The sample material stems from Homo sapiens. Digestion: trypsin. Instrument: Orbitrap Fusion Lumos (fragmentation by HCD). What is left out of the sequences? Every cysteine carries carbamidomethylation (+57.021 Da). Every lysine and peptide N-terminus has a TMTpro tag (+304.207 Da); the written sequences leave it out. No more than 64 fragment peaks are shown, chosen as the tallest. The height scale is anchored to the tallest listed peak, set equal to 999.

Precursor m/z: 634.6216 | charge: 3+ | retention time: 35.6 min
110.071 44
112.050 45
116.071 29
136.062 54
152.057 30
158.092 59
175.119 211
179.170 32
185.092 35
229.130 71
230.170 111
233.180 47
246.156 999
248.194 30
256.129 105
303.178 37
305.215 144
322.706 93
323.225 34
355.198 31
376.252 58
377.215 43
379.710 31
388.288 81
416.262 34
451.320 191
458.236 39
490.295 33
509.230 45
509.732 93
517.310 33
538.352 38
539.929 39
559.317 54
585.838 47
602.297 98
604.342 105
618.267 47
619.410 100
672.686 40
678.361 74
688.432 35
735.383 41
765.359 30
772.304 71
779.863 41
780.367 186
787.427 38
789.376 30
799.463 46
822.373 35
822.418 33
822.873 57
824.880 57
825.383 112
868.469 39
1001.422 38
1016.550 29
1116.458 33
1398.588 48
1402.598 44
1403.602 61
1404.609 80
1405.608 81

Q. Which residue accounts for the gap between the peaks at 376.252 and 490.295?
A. The step is 114.043; asparagine (N) has residue mass 114.043 and matches it.

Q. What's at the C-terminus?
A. Residue: arginine (R).

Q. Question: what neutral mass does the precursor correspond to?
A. 1900.843 Da, from (m/z − 1.00728) × 3.

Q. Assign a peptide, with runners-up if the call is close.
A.
1. ANS(+79.97)LDNERCPDAR, 0.99

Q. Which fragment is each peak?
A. 246.16 [y(2)] | 175.12 [y(1)] | 305.22 [intact tag] | 229.13 [y(2)-NH3] | 158.09 [y(1)-NH3] | 376.25 [b(1)] | 559.32 [b(3)-H3PO4] | 618.27 [y(5)] | 509.23 [y(8)^2+] | 779.86 [b(11)-H3PO4^2+] | 458.24 [y(4)] | 787.43 [b(5)-H3PO4] | 490.30 [b(2)]

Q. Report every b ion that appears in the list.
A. b1 and b2.

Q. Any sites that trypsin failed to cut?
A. Missed cleavage count: 1; located after R8.

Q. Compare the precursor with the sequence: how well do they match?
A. Calculated m/z: 634.6214; error: +0.3 ppm.

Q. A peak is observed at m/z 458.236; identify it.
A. m/z 458.236 is y(4): the last 4 residues (PDAR), charge 1+.